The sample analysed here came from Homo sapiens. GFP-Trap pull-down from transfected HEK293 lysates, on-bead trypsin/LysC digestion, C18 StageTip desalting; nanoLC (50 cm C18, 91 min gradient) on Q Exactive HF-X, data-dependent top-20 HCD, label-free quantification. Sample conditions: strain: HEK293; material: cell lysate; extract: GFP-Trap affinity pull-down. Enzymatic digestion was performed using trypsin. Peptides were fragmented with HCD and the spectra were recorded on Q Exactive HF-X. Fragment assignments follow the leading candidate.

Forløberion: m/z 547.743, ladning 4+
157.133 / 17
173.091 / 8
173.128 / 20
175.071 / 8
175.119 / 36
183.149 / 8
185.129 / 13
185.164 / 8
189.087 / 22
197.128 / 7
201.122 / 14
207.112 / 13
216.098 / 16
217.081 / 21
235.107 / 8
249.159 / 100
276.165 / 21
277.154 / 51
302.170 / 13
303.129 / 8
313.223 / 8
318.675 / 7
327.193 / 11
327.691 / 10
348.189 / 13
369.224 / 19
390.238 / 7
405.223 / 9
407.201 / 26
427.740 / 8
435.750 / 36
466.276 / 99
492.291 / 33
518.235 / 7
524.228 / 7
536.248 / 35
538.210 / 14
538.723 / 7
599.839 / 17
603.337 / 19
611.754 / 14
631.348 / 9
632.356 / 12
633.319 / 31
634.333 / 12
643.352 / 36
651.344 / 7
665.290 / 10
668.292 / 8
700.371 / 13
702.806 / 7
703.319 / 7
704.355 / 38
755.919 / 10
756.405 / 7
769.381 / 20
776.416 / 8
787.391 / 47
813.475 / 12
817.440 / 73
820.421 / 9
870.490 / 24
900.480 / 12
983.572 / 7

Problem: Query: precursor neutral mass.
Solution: 2186.943 Da, which is the difference m/z − 1.00728 multiplied by 4.

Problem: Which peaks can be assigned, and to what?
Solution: 175.119 (y1 +R); 276.165 (y2 +T); 407.201 (y3 +M); 536.248 (y4 +E); 665.290 (y5 +E); 217.081 (b2 +SE); 538.210 (b9²⁺); 611.754 (b10²⁺ +F); 668.292 (b11²⁺ +I); 518.235 (y4-H2O); 702.806 (b12-H2O²⁺); 189.087 (a2)

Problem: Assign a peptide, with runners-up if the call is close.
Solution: SEEDGKEYHFISTEEMTR
Probability: 99%
Probable second peptide in the scan: KLASQGDSISSQLGPIHPPPR, charge 4, m/z 547.05; its peaks: 313.223 (b3); 369.224 (y3); 466.276 (y4); 603.337 (y5); 787.391 (b8); 870.490 (y8); 983.572 (y9)